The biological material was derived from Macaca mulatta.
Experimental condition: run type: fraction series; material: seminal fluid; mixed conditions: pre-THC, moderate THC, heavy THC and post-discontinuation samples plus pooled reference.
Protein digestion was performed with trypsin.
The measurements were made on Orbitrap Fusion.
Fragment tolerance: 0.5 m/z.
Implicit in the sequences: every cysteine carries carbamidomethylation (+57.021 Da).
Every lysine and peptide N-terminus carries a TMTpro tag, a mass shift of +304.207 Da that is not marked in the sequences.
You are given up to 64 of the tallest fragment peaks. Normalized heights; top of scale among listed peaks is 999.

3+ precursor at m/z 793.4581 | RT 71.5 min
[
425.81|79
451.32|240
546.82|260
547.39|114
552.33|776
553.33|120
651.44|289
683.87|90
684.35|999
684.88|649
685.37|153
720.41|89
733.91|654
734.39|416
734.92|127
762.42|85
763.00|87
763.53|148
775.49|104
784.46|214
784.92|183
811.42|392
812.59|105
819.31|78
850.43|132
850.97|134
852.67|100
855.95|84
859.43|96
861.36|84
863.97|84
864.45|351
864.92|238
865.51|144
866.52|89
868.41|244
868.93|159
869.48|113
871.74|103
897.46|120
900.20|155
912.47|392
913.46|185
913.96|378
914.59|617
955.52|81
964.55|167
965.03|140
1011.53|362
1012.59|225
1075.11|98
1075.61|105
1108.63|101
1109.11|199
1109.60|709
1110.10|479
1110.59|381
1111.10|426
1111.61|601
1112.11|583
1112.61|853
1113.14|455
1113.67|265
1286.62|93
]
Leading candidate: LKLECDVTCVTK
Conf.: 99%
Other contenders: none found
Elemental formula: C85[13C]21H183N19[15N]6O30S2 | Mass error: -0.3 ppm | Share of listed intensity explained: 39% | Bond coverage: 8 of 11 | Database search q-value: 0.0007 | Measured neutral mass: 2377.352 Da | Order not shown by the fragments: L1-K2, L3-E4, C5-D6
Annotated peaks: 425.81 = b2(2+), 451.32 = y1, 546.82 = b4(2+), 552.33 = y2, 553.33 = y2 M+1, 651.44 = y3, 684.35 = b6(2+), 733.91 = b7(2+), 775.49 = b8-H2O(2+), 784.46 = b8(2+), 811.42 = y4, 812.59 = y4 M+1, 850.43 = b2, 864.45 = b9(2+), 912.47 = y5, 913.46 = y5 M+1, 913.96 = b10(2+), 955.52 = b11-H2O(2+), 964.55 = b11(2+), 1011.53 = y6, 1012.59 = y6 M+1, 1286.62 = y8